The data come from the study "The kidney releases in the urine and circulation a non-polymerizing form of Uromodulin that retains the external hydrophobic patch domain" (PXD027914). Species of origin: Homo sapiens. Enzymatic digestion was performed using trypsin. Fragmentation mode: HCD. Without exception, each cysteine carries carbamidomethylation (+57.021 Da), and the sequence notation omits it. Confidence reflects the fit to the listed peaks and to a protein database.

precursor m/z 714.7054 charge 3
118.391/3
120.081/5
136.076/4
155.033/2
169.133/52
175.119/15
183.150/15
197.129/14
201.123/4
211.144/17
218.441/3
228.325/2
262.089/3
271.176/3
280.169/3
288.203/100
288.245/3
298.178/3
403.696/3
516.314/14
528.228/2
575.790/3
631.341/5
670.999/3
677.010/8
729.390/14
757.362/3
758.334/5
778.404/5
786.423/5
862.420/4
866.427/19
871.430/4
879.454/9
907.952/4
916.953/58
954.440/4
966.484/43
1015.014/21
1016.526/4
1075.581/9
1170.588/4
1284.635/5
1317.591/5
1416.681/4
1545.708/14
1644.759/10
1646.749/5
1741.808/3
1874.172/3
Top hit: LPVTCNPREPVTFDLDIR, 99%
Theoretical neutral mass: 2141.0939 Da
Mass error: +0.2 ppm
Explained intensity: 79%
Bond coverage: 12 of 17
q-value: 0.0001
Protein match: FRAS1-related extracellular matrix protein 2 (FREM2, Q5SZK8)
Position in protein: 2828-2845
Species: Homo sapiens
Stretches of unproven order: C5-N6, P7-E9, P10-V11, L15-D16
Interpreted peaks: y1 = 175.119, y2 = 288.203, y4 = 516.314, y5 = 631.341, y6 = 778.404, y7 = 879.454, y9 = 1075.581, y12(2+) = 729.390, y14(2+) = 866.427, y15(2+) = 916.953, y16(2+) = 966.484, y17(2+) = 1015.014, y17(3+) = 677.010, b2 = 211.144, y2-NH3 = 271.176, y15-H2O(2+) = 907.952, a2 = 183.150, PV-CO internal = 169.133, PV internal = 197.129, VT internal = 201.123, PVT internal = 298.178, Imm-F = 120.081